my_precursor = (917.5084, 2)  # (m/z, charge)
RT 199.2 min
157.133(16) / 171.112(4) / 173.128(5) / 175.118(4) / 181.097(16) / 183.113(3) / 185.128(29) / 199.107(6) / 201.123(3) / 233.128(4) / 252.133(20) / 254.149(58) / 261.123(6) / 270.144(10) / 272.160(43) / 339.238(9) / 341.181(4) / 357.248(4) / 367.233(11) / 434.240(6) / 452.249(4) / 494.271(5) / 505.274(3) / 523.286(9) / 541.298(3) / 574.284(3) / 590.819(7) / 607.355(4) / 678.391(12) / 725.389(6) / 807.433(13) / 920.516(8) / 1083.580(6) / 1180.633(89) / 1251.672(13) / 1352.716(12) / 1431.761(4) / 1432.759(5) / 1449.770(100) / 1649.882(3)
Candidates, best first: unassigned

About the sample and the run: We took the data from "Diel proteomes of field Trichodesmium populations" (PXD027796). Cleavage enzyme: trypsin. MS instrument: Q Exactive HF.